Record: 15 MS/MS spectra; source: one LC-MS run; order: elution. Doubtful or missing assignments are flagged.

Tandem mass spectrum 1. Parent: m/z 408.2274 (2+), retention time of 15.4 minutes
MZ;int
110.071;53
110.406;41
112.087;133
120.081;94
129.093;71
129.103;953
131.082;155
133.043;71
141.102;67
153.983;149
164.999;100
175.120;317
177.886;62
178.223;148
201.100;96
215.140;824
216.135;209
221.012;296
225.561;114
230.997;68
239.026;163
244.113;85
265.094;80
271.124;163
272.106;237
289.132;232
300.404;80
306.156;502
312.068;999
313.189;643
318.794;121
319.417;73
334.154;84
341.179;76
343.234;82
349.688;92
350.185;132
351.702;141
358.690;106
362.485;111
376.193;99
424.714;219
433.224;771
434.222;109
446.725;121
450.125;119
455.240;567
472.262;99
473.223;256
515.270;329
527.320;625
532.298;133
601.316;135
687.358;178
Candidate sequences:
1. KC(cam)PSKPV | confident, 99%
Share of listed intensity explained: 30%
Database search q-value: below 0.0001
Order not fixed by the main ion series: P3-S4
Ions assigned:
215.140 y2
313.189 internal PSK
527.320 y5
473.223 b4
272.106 b2-NH3
289.132 b2
687.358 y6
271.124 b2-H2O
601.316 b5
349.688 b6++
343.234 y3
341.179 b6-NH3++
133.043 Imm-C(cam)

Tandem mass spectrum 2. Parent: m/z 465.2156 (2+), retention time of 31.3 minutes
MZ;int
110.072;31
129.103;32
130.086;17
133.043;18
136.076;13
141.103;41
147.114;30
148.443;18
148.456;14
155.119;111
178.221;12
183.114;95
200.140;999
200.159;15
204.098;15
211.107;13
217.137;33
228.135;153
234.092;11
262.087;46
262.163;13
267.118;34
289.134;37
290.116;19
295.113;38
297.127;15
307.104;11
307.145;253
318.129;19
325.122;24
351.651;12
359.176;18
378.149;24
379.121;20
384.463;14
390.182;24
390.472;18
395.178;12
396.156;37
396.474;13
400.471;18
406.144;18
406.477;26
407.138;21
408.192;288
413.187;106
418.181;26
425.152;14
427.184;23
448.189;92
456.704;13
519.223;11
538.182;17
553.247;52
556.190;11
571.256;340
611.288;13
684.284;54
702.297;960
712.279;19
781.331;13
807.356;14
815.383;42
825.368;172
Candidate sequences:
1. NIMYTC(cam)K | confident, 99%
Share of listed intensity explained: 75%
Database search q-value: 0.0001
Order not fixed by the main ion series: none
Ions assigned:
200.140 a2
702.297 y5
571.256 y4
408.192 y3
307.145 y2
228.135 b2
684.284 y5-H2O
553.247 y4-H2O
262.087 internal TC(cam)
815.383 y6
295.113 internal MY
289.134 y2-H2O
267.118 internal MY-CO
129.103 y1-H2O
147.114 y1
390.182 y3-H2O
407.138 internal YTC(cam)-H2O
290.116 y2-NH3
133.043 Imm-C(cam)
359.176 b3
130.086 y1-NH3
425.152 internal YTC(cam)
211.107 b2-NH3
456.704 precursor-NH3++
136.076 Imm-Y
351.651 y5++
556.190 internal MYTC(cam)
234.092 internal TC(cam)-CO

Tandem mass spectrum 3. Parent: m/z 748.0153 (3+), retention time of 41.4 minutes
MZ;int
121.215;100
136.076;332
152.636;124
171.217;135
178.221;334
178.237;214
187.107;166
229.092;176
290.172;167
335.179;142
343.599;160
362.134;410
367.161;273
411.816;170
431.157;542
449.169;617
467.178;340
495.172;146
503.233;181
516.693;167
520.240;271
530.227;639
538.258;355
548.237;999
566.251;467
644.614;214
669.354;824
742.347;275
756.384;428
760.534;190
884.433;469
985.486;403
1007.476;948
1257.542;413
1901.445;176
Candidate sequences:
1. NNPC(cam)GRGDC(cam)LITQSPPYHR | probable, 90%
Share of listed intensity explained: 37%
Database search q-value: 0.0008
Order not fixed by the main ion series: P3-I11, P15-R19
Ions assigned:
1007.476 y17++
669.354 y5
884.433 y7
756.384 y6
1257.542 b11
985.486 y8
136.076 Imm-Y
742.347 precursor-NH3+++
229.092 b2
335.179 y5++

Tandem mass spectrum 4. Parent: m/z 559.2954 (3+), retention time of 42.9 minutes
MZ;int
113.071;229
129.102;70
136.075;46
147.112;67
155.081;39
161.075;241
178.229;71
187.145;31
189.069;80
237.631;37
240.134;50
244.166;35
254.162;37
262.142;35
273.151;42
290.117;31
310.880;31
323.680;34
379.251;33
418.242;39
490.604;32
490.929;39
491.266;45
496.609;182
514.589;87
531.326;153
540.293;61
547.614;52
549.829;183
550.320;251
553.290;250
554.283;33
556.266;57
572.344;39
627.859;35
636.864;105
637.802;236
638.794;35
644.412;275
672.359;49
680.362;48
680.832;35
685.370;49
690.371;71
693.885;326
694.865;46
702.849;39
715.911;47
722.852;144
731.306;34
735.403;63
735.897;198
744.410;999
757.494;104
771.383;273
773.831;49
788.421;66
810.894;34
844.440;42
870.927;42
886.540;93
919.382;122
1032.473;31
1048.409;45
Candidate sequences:
1. GMTNEEKEILIRDK | confident, 99%
Share of listed intensity explained: 57%
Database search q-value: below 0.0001
Order not fixed by the main ion series: E6-K7
Ions assigned:
744.410 y12++
693.885 y11++
644.412 y5
553.290 precursor-H2O+++
161.075 a2
735.897 y12-NH3++
496.609 y12+++
531.326 y4
919.382 b8
636.864 y10++
757.494 y6
886.540 y7
189.069 b2
129.102 y1-H2O
147.112 y1
735.403 y12-H2O++
540.293 y13+++
685.370 y11-NH3++
418.242 y3
572.344 y9++
627.859 y10-H2O++
262.142 y2
379.251 y6++
290.117 b3
1032.473 b9

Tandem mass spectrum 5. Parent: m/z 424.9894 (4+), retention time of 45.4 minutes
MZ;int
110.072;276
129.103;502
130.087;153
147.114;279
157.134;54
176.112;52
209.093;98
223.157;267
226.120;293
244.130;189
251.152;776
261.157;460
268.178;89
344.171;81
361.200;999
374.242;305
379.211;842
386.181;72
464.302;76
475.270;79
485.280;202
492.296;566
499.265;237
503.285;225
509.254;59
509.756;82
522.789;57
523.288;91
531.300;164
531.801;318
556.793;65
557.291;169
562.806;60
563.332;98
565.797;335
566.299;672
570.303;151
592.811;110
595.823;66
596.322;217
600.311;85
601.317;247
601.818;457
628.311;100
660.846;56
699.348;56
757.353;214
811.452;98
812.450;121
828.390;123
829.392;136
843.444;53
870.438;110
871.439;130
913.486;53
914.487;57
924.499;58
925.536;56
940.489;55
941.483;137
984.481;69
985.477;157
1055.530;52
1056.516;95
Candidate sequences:
1. ARGSIAQSETHVLSIK | possible, 60%
Ions assigned:
129.103 y1-H2O
147.114 y1
110.072 Imm-H
485.280 b5
130.087 y1-NH3
984.481 b10-NH3
562.806 y10-NH3++

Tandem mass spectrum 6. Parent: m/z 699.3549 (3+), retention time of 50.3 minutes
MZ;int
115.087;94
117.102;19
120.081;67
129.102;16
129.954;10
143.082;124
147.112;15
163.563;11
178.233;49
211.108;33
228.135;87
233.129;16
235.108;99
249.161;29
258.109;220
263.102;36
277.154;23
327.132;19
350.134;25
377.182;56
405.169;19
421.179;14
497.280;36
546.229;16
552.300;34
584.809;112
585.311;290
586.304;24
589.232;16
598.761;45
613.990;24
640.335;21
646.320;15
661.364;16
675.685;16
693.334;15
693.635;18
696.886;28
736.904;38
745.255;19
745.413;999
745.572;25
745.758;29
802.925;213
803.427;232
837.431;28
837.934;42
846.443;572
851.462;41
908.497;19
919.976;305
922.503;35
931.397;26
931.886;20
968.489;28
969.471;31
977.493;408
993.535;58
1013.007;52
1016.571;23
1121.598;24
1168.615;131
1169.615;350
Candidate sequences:
1. AADFSDPAFLAHTNRHVAR | probable, 90%
Share of listed intensity explained: 66%
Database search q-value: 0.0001
Order not fixed by the main ion series: F9-R19
Ions assigned:
745.413 y13++
846.443 y15++
977.493 y17++
919.976 y16++
803.427 y14++ isotope
258.109 b3
802.925 y14++
143.082 b2
235.108 internal FS
115.087 a2
120.081 Imm-F
1013.007 y18++
837.934 y15-NH3++
736.904 y13-NH3++
263.102 internal DF
968.489 y17-H2O++
696.886 y12++
837.431 y15-H2O++
350.134 internal DFS
661.364 y11++
589.232 b6-H2O

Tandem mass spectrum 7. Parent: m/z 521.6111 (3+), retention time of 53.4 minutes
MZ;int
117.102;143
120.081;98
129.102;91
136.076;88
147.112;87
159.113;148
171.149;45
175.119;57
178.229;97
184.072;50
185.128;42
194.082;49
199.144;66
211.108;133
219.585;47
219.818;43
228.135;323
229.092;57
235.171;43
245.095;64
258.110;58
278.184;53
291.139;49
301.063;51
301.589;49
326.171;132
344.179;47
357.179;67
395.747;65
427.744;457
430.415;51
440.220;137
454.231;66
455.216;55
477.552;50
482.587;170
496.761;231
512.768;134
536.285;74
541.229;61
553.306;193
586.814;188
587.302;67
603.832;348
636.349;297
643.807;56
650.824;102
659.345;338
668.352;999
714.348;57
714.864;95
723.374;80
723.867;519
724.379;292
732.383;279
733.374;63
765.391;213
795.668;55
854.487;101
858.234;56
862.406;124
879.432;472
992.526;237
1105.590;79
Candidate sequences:
1. VQETLLNEGFREK | confident, 99%
Share of listed intensity explained: 59%
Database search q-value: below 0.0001
Order not fixed by the main ion series: G9-E12
Ions assigned:
668.352 y11++
723.867 y12-NH3++
879.432 y7
603.832 y10++
659.345 y11-H2O++
228.135 b2
636.349 y5
732.383 y12++
992.526 y8
496.761 y8++
765.391 y6
553.306 y9++
440.220 y7++
211.108 b2-NH3
862.406 y7-NH3
120.081 Imm-F
129.102 y1-H2O
147.112 y1
723.374 y12-H2O++
1105.590 y9
357.179 b3
258.110 internal QE

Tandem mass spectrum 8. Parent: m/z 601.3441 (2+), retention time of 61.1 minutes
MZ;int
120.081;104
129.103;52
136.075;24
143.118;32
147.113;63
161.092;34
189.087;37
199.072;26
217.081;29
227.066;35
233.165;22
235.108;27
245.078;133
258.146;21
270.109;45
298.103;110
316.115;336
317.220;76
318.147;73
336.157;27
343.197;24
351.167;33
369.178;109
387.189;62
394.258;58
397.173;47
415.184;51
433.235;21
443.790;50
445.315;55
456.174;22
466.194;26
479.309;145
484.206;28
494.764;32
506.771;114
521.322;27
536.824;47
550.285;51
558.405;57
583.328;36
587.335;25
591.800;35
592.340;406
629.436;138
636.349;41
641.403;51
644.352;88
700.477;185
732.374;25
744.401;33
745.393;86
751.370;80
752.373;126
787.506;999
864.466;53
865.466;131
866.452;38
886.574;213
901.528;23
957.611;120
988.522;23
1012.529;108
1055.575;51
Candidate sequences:
1. EDAVSAALKGLK | confident, 99%
Share of listed intensity explained: 66%
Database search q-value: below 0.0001
Order not fixed by the main ion series: G10-L11
Ions assigned:
787.506 y8
592.340 precursor-H2O++
316.115 b3
886.574 y9
700.477 y7
479.309 y10++
629.436 y6
245.078 b2
957.611 y10
298.103 b3-H2O
317.220 y3
147.113 y1
387.189 a4
394.258 y8++
558.405 y5
445.315 y4
129.103 y1-H2O
415.184 b4
1055.575 b11
443.790 y9++
536.824 y11++
397.173 b4-H2O
227.066 b2-H2O
217.081 a2
484.206 b5-H2O
343.197 internal SAAL
258.146 internal AVS

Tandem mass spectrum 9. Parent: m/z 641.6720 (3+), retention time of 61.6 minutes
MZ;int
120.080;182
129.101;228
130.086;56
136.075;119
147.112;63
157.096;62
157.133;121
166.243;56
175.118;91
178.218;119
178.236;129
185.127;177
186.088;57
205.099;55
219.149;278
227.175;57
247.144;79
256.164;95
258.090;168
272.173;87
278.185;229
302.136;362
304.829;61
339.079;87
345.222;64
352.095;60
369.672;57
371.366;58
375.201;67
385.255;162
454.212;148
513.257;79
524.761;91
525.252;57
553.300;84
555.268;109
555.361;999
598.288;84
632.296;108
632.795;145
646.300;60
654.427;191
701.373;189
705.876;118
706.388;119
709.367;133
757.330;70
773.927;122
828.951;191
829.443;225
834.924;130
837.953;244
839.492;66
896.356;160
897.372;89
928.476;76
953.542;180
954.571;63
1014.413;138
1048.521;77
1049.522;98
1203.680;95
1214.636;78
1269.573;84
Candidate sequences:
1. ALAPC(cam)PVTC(cam)GGGQVPLAVR | confident, 99%
Share of listed intensity explained: 33%
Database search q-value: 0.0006
Order not fixed by the main ion series: A1-L2, P4-C5, P6-V7, T8-C9, G10-Q13, P15-L16, A17-V18
Ions assigned:
555.361 y5
278.185 y5++
654.427 y6
953.542 y10
185.127 b2
454.212 internal PC(cam)PV
709.367 b7
157.133 a2
705.876 y14++
256.164 b3
175.118 y1
1269.573 b13
513.257 b5
1214.636 y12
345.222 y3

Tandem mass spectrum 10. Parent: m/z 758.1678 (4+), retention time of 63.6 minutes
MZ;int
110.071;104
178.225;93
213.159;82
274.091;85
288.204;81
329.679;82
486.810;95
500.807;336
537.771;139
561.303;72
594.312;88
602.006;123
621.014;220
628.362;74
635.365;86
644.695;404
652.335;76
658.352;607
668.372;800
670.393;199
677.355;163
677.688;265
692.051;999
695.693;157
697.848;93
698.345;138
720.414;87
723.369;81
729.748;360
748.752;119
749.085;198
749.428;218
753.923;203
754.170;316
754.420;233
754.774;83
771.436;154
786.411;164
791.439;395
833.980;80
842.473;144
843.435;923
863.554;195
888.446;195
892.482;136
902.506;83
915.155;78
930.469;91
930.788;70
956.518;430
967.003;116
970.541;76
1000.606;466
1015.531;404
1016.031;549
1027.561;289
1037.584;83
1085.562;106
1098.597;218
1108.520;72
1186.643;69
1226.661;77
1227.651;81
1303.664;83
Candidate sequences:
1. RLPQLVGVHPPLQGSSHGAAAIGQPSGELR | probable, 90%
Share of listed intensity explained: 77%
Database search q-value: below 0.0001
Order not fixed by the main ion series: R1-V8, P11-S16, S26-E28, L29-R30
Ions assigned:
692.051 b21+++
843.435 y8
668.372 b20+++
658.352 y6
1016.031 y21++ isotope
1000.606 b9
956.518 y9
1015.531 y21++
644.695 b19+++
791.439 b24+++
729.748 b22+++
500.807 b9++
754.170 precursor-NH3++++ isotope
1027.561 y10
677.688 y21+++ isotope
754.420 precursor-NH3++++ 2nd isotope
621.014 b18+++
1098.597 y11
753.923 precursor-NH3++++
749.085 b23+++ isotope
863.554 b8
786.411 y7
677.355 y21+++
602.006 b17+++
748.752 b23+++
967.003 y20++
110.071 Imm-H
1037.584 b21++
902.506 b17++
329.679 y6++
213.159 internal LV
288.204 y2
833.980 b16++
1226.661 y13
561.303 y5
1186.643 b24++

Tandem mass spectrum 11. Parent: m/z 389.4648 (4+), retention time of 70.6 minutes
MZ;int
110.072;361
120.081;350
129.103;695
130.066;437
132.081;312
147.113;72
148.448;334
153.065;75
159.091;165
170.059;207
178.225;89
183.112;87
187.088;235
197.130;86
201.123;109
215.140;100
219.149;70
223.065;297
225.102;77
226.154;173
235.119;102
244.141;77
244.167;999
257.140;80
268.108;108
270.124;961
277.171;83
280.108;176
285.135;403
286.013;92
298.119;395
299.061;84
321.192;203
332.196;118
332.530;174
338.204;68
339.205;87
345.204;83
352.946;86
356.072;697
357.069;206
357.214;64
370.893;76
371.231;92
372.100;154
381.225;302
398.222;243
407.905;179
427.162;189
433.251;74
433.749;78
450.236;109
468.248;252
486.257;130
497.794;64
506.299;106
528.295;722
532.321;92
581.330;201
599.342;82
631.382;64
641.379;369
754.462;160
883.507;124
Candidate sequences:
1. EWEVKEILFHPK | confident, 99%
Share of listed intensity explained: 46%
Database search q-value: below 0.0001
Order not fixed by the main ion series: E1-E3
Ions assigned:
244.167 y2
528.295 y4
129.103 y1-H2O
298.119 b2-H2O
641.379 y5
110.072 Imm-H
120.081 Imm-F
381.225 y3
398.222 internal LFH
321.192 y5++
427.162 b3-H2O
226.154 y2-H2O
159.091 Imm-W
754.462 y6
486.257 internal EVKE
883.507 y7
506.299 y8++
371.231 internal KEI
339.205 internal EVK-H2O
433.749 y7-NH3++
370.893 y9+++
433.251 y7-H2O++
147.113 y1
357.214 internal EVK
497.794 y8-NH3++

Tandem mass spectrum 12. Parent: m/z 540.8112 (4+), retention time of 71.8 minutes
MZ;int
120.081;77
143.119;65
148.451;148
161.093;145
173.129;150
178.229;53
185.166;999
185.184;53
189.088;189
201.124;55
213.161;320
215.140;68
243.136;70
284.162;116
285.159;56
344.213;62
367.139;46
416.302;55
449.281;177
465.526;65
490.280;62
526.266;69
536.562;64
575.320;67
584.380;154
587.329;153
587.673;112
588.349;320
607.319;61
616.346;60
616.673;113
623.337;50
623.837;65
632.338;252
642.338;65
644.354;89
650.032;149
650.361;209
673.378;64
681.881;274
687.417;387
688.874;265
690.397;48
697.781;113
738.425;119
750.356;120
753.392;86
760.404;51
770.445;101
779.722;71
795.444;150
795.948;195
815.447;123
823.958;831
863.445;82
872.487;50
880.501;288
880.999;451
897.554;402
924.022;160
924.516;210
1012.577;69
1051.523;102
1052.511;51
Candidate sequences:
1. LVTSIGNIVNHDPIVGDRLK | confident, 99%
Share of listed intensity explained: 74%
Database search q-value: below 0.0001
Order not fixed by the main ion series: L1-V2, P13-I14, R18-K20
Ions assigned:
185.166 a2
823.958 y15++
880.999 y16++ isotope
897.554 b9
687.417 y6
213.161 b2
588.349 y5
880.501 y16++
681.881 y12++
632.338 b12++
924.516 y17++ isotope
650.361 y18+++ isotope
795.948 y14++ isotope
189.088 internal TS
449.281 y8++
924.022 y17++
587.329 y16+++
173.129 internal VT-CO
795.444 y14++
650.032 y18+++
161.093 internal TS-CO
815.447 b16++
738.425 y13++
1012.577 y9
575.320 y10++
623.837 b12-NH3++
536.562 precursor-NH3++++
673.378 y12-NH3++
344.213 y6++
616.346 y17+++
285.159 internal IGN
416.302 y3
201.124 internal VT
623.337 b12-H2O++
367.139 internal NHD

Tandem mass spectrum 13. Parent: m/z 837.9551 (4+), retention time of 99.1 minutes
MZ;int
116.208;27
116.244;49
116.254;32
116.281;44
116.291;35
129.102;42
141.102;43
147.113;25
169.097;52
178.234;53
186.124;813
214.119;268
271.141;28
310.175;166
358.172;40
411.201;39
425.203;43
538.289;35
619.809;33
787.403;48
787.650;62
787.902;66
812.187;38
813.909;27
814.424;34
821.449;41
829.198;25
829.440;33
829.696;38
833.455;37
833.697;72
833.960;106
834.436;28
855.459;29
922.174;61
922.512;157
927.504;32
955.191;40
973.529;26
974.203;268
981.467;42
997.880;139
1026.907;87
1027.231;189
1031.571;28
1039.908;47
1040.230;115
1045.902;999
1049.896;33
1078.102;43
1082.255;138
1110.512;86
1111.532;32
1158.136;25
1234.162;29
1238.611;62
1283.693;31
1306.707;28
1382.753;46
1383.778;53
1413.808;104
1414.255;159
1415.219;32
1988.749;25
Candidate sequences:
1. NVGSAGVTVVIIRDDLLGFALKEC(cam)PSVLDYK | confident, 99%
Share of listed intensity explained: 65%
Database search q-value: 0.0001
Order not fixed by the main ion series: N1-V2, T8-V9, V10-L17, G18-L21, P25-V27
Ions assigned:
1045.902 y29+++
186.124 a2
214.119 b2
974.203 y26+++
310.175 y2
922.512 y24+++ isotope
997.880 y27+++
1026.907 y28+++
1110.512 y9
833.697 precursor-NH3++++
1238.611 y10
922.174 y24+++
1382.753 y24++
425.203 y3
129.102 y1-H2O
981.467 y8
821.449 y7
955.191 y25+++
358.172 b4
411.201 b5-H2O
833.455 precursor-H2O++++
538.289 y4
619.809 y10++
855.459 y22+++
271.141 b3
813.909 y14++
147.113 y1

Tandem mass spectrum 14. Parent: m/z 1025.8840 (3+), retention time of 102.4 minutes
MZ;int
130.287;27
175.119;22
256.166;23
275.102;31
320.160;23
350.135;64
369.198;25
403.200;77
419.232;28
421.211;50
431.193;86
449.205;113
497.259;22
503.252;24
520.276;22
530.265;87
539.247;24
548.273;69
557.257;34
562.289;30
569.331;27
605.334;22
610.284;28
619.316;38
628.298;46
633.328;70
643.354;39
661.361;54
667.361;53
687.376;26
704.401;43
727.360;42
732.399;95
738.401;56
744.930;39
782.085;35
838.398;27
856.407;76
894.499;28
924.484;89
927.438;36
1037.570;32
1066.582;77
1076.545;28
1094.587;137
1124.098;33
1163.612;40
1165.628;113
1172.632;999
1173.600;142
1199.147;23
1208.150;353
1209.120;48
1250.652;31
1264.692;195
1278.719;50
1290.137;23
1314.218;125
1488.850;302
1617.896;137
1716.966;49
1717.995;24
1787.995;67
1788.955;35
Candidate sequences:
1. EYGVVLAPDGSTVAVEPLLAGLWAGLQGHR | confident, 99%
Share of listed intensity explained: 80%
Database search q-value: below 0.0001
Order not fixed by the main ion series: E1-G3, G10-V13, P17-L18, G25-L26, G28-H29
Ions assigned:
1172.632 y23++
1208.150 y24++
1488.850 y14
1264.692 y25++
1617.896 y15
1094.587 y10
1314.218 y26++
1165.628 y11
449.205 b4
732.399 b7
924.484 y8
530.265 b5-H2O
431.193 b4-H2O
1066.582 y21++
548.273 b5
1787.995 y17
350.135 b3
738.401 y7
661.361 b6
667.361 y6
1278.719 y12
421.211 a4
1716.966 y16
704.401 a7
1163.612 y23-H2O++
744.930 y14++
643.354 b6-H2O
557.257 internal PDGSTV
1124.098 y22++
1037.570 y9
275.102 b2-H2O
419.232 internal YGVV
894.499 y17++
369.198 y3
1199.147 y24-H2O++
320.160 internal YGV
256.166 internal GVV
175.119 y1
520.276 a5
497.259 y4

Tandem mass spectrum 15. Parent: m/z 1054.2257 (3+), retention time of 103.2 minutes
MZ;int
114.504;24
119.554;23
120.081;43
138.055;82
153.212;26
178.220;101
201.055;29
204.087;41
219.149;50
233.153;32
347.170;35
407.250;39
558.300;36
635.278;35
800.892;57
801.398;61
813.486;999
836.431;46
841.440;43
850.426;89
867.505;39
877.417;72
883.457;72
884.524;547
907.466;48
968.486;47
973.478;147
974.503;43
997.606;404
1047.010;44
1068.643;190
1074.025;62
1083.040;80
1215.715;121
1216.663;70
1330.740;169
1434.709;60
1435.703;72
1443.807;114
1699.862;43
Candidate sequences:
1. VFSDWLESVKENPSVIDFALAPITDLVR | probable, 90%
Share of listed intensity explained: 81%
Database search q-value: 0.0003
Order not fixed by the main ion series: V1-W5, L6-E7, S8-N12, P13-V15, P22-R28
Ions assigned:
813.486 y7
884.524 y8
997.606 y9
1068.643 y10
1330.740 y12
973.478 b17++
1215.715 y11
1443.807 y13
850.426 b15-H2O++
1435.703 b26-NH3++
877.417 b7
1074.025 b19-NH3++
801.398 b14-H2O++ isotope
1434.709 b12
800.892 b14-H2O++
219.149 a2
907.466 b16-NH3++
1047.010 b18++
120.081 Imm-F
1699.862 b15-H2O
407.250 y7++
867.505 y8-NH3
635.278 b5

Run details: Enzymatic digestion was performed using trypsin. Instrument: Orbitrap Fusion Lumos, HCD.